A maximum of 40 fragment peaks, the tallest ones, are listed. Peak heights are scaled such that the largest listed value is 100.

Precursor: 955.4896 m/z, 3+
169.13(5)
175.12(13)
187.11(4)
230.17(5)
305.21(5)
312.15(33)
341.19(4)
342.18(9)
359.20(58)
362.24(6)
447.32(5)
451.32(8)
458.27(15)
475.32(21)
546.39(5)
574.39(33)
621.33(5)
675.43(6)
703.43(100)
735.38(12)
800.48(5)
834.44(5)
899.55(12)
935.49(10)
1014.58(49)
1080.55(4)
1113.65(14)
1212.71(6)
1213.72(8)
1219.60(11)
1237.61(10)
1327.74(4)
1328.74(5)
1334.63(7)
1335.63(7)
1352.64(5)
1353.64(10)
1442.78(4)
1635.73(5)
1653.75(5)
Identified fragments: none
First choice: unidentified

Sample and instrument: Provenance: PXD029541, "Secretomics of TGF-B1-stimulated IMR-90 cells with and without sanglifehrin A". Species: Homo sapiens. Sample details: strain: IMR-90; material: lung fibroblast culture supernatant (secretome); method: TMT multiplexed, Orbitrap Fusion Lumos; extract: tryptic peptides. Proteins were digested with trypsin.